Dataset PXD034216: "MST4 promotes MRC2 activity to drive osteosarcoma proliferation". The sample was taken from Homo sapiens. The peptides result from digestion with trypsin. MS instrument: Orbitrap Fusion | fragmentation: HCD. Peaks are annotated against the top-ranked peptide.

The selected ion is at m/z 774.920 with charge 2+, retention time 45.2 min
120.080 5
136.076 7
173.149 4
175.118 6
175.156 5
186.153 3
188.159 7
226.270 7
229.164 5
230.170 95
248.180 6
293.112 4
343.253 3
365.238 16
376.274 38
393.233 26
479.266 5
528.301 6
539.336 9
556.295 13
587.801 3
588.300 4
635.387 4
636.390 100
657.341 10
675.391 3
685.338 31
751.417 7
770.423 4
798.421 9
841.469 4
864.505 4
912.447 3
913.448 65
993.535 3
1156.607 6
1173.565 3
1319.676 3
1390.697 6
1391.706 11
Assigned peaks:
376.274,y(1) +K(+229.16)
539.336,y(2) +Y
636.390,y(3) +P
751.417,y(4) +D
864.505,y(5) +L
993.535,y(6) +E
1156.607,y(7) +Y
393.233,b(1) +(+229.16)-Y
556.295,b(2) +Y
685.338,b(3) +E
798.421,b(4) +L
913.448,b(5) +D
1173.565,b(7) +PY
365.238,a(1)
528.301,a(2)
657.341,a(3)
770.423,a(4)
293.112,int YE
136.076,imm(Y)
230.170,intact tag
Call: (+229.16)-YYELDPYK(+229.16)
Confidence: 0.99
Not ruled out: nothing close
Mods: a TMT 6/10/11-plex tag on the N-terminus and a TMT 6/10/11-plex tag on K8; Calculated mass: 1547.8277 Da; Explained intensity: 83%; Source protein: Box C/D snoRNA protein 1 (ZNHIT6, Q9NWK9); Residues: 417-424; Protein's organism: Homo sapiens; Neutral mass: 1547.825 Da; Order not shown by the fragments: none